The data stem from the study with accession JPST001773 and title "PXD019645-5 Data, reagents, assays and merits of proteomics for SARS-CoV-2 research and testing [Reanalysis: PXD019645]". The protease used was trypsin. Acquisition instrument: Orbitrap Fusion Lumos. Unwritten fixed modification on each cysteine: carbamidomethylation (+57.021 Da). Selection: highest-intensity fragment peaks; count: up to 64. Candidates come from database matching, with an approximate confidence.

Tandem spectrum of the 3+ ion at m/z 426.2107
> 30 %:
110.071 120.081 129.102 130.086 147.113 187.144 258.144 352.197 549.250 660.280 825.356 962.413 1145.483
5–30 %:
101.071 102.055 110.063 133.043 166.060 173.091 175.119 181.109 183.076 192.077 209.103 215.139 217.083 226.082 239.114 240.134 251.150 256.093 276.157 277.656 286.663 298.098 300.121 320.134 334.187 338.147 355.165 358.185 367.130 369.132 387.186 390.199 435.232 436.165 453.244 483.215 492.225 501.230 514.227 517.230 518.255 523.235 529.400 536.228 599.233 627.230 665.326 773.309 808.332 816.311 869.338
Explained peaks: 147.113 -> y1 +K | 276.157 -> y2 +E | 492.225 -> y4 +SE | 549.250 -> y5 +G | 215.139 -> b2 +TI | 352.197 -> b3 +H | 453.244 -> b4 +T | 129.102 -> y1-H2O | 130.086 -> y1-NH3 | 258.144 -> y2-H2O | 387.186 -> y3-H2O | 660.280 -> y6-NH3 | 523.235 -> y9-NH3^2+ | 334.187 -> b3-H2O | 435.232 -> b4-H2O | 187.144 -> a2 | 217.083 -> int SE | 239.114 -> int HT | 251.150 -> int IH | 101.071 -> immonium Q | 102.055 -> immonium E | 110.071 -> immonium H | 120.081 -> immonium F
Sequences that fit:
1) TIHTFQGSEEK	0.99
Formula: C55H85N15O20
Calculated monoisotopic mass: 1275.6095 Da
Error: +0.6 ppm
Intensity explained: 54%
Cleavages seen: 7 of 10
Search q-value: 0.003
Order taken from the database: T1-I2, F5-Q6, S8-E9
Apparently also in the isolation window: IEAHCFQNEK (3+), giving 390.199 -> y3 | 518.255 -> y4 | 665.326 -> y5 | 825.356 -> y6 | 962.413 -> y7